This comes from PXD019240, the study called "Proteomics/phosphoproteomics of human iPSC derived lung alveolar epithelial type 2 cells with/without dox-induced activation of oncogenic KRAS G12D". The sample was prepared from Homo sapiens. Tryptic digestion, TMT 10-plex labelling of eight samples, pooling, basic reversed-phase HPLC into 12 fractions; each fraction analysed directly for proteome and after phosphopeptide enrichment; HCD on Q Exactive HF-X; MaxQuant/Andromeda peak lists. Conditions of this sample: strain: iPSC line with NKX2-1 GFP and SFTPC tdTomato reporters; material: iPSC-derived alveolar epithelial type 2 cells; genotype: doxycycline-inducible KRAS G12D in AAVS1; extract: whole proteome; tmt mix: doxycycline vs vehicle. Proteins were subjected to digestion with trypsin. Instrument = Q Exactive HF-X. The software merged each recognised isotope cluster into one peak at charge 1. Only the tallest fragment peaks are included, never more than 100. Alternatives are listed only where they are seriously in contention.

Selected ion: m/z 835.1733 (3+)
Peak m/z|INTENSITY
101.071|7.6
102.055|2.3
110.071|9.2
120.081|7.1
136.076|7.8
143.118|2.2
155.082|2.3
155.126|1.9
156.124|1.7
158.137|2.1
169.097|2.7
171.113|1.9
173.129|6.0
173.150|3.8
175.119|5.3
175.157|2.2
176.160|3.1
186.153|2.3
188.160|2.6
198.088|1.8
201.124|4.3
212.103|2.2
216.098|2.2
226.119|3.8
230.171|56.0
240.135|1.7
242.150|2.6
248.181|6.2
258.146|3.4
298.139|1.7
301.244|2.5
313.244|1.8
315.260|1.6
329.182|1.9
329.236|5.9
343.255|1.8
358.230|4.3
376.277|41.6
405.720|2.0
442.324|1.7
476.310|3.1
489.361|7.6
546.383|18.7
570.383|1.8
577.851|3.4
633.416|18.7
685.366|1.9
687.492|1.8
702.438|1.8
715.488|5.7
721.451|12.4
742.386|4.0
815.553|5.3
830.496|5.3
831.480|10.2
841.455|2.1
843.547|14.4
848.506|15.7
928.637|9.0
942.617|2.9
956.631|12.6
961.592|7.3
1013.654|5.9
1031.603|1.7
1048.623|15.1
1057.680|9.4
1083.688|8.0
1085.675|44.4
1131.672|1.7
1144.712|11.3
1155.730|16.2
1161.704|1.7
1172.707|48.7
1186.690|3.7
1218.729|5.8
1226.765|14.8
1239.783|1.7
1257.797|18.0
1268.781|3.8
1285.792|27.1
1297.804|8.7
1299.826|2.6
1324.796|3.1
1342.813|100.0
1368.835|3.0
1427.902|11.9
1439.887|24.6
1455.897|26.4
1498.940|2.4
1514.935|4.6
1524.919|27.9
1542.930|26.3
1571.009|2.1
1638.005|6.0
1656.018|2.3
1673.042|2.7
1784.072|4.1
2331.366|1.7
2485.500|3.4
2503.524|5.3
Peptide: (tmt)-QK(tmt)QLESLGISLQSSGIK(tmt)
Conf.: high, 99%
Mods: a TMT 6/10/11-plex tag on the N-terminus, a TMT 6/10/11-plex tag on K2 and a TMT 6/10/11-plex tag on K17 | Molecular formula: C102[13C]12H198N25[15N]3O33 | Calculated mass: 2502.4990 Da | Precursor error: -0.4 ppm | Explained intensity: 75% | Bond coverage: 16 of 16 | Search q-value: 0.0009 | Protein's organism: Homo sapiens | Observed mass: 2502.498 Da
Peak assignments:
1342.81 b8
230.17 whole tag
1172.71 b6
1085.68 b5
376.28 y1
1524.92 b10-H2O
1285.79 b7
1455.90 b9
1542.93 b10
633.42 y4
546.38 y3
1257.80 a7
848.51 y6
1048.62 y8
843.55 b3
956.63 b4
1427.90 a9
1144.71 a6
831.48 y6-NH3
1057.68 a5
928.64 a4
101.07 imm Q
489.36 y2
961.59 y7
1638.01 b11-H2O
173.13 int. SL-CO
1218.73 y10
715.49 b2
2503.52 p
830.50 y6-H2O
815.55 a3
1514.94 a10
201.12 int. SL
358.23 b1
1784.07 b12
258.15 int. SLG
577.85 b6-H2O++
1324.80 b8-H2O
242.15 int. QL
1656.02 b11
102.06 imm E
143.12 int. LG-CO
216.10 int. QS
329.18 int. SLQ
171.11 int. LG
702.44 y5-H2O
198.09 int. QS-H2O
687.49 a2
240.14 int. SLG-H2O
1031.60 y8-NH3
1161.70 y9